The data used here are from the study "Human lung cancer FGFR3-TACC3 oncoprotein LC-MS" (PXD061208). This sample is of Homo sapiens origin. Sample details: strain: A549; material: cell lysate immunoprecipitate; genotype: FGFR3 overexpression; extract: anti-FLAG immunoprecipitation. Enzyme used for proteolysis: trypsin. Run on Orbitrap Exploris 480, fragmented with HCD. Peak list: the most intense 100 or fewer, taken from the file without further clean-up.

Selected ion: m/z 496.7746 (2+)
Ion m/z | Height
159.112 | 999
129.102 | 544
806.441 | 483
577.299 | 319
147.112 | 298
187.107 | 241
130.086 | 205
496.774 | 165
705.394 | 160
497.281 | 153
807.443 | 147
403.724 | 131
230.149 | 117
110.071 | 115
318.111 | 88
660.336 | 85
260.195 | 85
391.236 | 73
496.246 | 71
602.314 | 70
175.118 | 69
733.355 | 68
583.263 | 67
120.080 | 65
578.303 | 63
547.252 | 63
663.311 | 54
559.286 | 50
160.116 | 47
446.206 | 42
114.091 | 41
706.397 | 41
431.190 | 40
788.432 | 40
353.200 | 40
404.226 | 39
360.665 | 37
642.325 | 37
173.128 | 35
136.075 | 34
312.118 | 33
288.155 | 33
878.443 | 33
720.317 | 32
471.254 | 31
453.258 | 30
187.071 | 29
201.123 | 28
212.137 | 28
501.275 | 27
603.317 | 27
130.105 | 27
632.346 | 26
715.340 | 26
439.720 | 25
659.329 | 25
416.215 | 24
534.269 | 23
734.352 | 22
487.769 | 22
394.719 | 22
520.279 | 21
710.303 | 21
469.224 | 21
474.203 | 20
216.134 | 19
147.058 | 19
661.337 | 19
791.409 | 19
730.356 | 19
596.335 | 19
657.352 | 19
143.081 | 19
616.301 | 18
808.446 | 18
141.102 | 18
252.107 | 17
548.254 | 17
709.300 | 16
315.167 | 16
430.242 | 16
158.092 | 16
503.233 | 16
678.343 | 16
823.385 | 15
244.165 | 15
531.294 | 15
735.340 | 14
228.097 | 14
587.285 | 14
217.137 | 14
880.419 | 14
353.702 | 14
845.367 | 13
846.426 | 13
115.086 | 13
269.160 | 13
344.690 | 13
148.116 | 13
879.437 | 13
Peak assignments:
147.11 → y1
260.20 → y2
391.24 → y3
520.28 → y4
577.30 → y5
705.39 → y6
353.20 → y6++
806.44 → y7
403.72 → y7++
453.26 → y8++
187.11 → b2
288.16 → b3
602.31 → b6
733.36 → b7
129.10 → y1-H2O
130.09 → y1-NH3
559.29 → y5-H2O
344.69 → y6-NH3++
788.43 → y7-H2O
394.72 → y7-H2O++
715.34 → b7-H2O
159.11 → a2
487.77 → precursor-H2O++
496.77 → precursor++
173.13 → int VT-CO
187.07 → int GE
201.12 → int VT
212.14 → int TK-H2O
230.15 → int TK
315.17 → int KGE
318.11 → int GEM
416.22 → int TKGE
446.21 → int KGEM
130.11 → y1-H2O 13C
148.12 → y1 13C
160.12 → a2 13C
353.70 → y6++ 13C
404.23 → y7++ 13C
578.30 → y5 13C
603.32 → b6 13C
706.40 → y6 13C
734.35 → b7 13C
807.44 → y7 13C
808.45 → y7 13C2
Best candidate: SVTKGEMLK
Confidence in the match: 99%
Alternatives: none found
Bonds covered: 8 of 8; Protein's organism: Homo sapiens; Precursor neutral mass: 991.535 Da; Stretches of unproven order: none